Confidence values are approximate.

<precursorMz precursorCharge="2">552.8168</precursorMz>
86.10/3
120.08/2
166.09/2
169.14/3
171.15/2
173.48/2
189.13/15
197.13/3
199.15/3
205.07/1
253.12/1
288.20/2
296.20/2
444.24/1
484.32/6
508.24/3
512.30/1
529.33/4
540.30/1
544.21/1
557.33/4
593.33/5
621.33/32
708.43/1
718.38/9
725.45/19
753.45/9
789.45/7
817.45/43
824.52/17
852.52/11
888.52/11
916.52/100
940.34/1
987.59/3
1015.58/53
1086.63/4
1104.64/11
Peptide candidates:
1) RM[Oxidation]FGIPVVVA (99%)
Modified residues: oxidation on M2
Formula: C51H85N13O12S
Monoisotopic mass: 1103.6161 Da
Cleavages seen: 6 of 9
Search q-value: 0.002
From protein: C-1-tetrahydrofolate synthase, cytoplasmic (MTHFD1, P11586)
Measured neutral mass: 1103.619 Da
Order taken from the database: R1-G4
What each peak is: 916.52 -> b8, 1015.58 -> b9, 817.45 -> b7, 621.33 -> b5, 189.13 -> y2, 888.52 -> a8, 852.52 -> b8-CH4SO, 1104.64 -> precursor, 753.45 -> b7-CH4SO, 718.38 -> b6, 789.45 -> a7, 484.32 -> y5, 593.33 -> a5, 557.33 -> b5-CH4SO, 86.10 -> Imm-L/I, 508.24 -> b4, 987.59 -> a9, 169.14 -> internal PV-CO, 197.13 -> internal PV, 199.15 -> internal VV, 171.15 -> internal VV-CO, 296.20 -> internal PVV, 120.08 -> Imm-F, 288.20 -> y3, 444.24 -> b4-CH4SO

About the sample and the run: The sample under study is from Homo sapiens. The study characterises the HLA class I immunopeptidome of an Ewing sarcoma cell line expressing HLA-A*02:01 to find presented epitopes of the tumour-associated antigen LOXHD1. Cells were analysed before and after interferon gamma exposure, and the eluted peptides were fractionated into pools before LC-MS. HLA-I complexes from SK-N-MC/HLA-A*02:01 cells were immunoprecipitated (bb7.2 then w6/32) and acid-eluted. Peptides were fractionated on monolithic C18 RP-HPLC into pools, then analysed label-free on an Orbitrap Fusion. Sample details: run type: fraction series; strain: SK-N-MC expressing HLA-A*02:01; material: cells; health: Ewing sarcoma; treatment: untreated; extract: HLA class I peptides (bb7.2 immunoprecipitation); fraction: 3. Enzyme field: none; sample not digested. Instrument for these spectra: Orbitrap Fusion.